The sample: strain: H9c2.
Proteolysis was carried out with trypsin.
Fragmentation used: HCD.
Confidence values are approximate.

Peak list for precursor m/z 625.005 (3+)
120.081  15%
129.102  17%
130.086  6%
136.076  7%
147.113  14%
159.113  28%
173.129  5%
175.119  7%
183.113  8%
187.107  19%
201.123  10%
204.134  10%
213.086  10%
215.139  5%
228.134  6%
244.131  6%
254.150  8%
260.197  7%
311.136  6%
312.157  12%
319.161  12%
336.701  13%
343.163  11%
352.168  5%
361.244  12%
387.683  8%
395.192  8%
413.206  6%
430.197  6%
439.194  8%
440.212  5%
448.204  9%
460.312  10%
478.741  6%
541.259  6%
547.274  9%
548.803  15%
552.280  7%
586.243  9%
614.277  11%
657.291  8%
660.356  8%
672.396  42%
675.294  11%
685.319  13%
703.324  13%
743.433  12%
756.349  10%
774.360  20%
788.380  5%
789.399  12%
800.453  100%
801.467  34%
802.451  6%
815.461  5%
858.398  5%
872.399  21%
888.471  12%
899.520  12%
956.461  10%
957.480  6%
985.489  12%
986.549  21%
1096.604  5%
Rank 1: VSGTDATAALSVGAPDVTLK [99%]
Elemental formula: C80H137N21O30 | Explained intensity: 58% | Cleavages seen: 13 of 19 | Observed mass: 1871.993 Da
Peak labels: y8 (800.453), y6 (672.396), a2 (159.113), y10 (986.549), b9 (774.360), b2 (187.107), y1-H2O (129.102), y1 (147.113), y6²⁺ (336.701), b8-H2O (685.319), b8 (703.324), y9 (899.520), y7 (743.433), y3 (361.244), int PDV (312.157), b7-H2O (614.277), b9-H2O (756.349), b11-H2O (956.461), int LS (201.123), y4 (460.312), int PD (213.086), int LS-H2O (183.113), y2 (260.197), int PDVT (413.206), b3 (244.131), int VGA (228.134), y1-NH3 (130.086), int TL (215.139), int LS-CO (173.129)